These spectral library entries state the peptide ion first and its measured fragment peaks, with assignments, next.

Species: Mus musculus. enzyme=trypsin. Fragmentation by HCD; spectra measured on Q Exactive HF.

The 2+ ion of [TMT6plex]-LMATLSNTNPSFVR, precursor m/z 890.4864
[120.081,7] [imm F]
[158.092,9] [y1-NH3]
[167.082,5] [int(PS-H2O)]
[173.150,2]
[175.119,36] [y1]
[176.160,6]
[185.092,7] [int(PS)]
[186.153,6]
[188.160,8]
[202.082,2] [int(SN)]
[216.098,2] [int(NT)]
[219.149,5] [int(FV-CO)]
[229.167,2]
[230.170,100] [whole tag]
[230.176,6]
[247.144,2] [int(FV)]
[248.181,5]
[257.161,7] [y2-NH3]
[274.188,2] [y2]
[301.425,13]
[304.165,2]
[314.150,6] [int(PSF-H2O)]
[315.259,31] [a1]
[332.161,8] [int(PSF)]
[343.254,40] [b1]
[403.235,3]
[404.230,2] [y3-NH3]
[422.260,3]
[431.229,3] [int(PSFV)]
[446.299,5] [a2]
[474.294,24] [b2]
[545.310,2]
[545.332,14] [b3]
[588.314,6] [y5-NH3]
[602.354,2]
[605.341,9] [y5]
[618.384,2] [a4]
[628.369,5] [b4-H2O]
[646.381,16] [b4]
[703.360,3]
[720.387,2]
[724.667,3]
[759.464,8] [b5]
[828.485,3] [b6-H2O]
[846.494,6] [b6]
[918.449,2]
[935.476,2]
[961.539,2]
[1021.507,3] [y9]
[1022.508,7]
[1135.592,3]
[1176.629,5]
[1235.639,2] [y11]
[1236.636,5]
[1307.676,8]
[1394.692,3]
[1437.716,4] [y13]
[1438.718,9]
[1551.798,5]
[1605.824,2]
[1608.827,2]
[1622.837,9]
[1623.842,19]
[1625.852,12]
Conf.: confident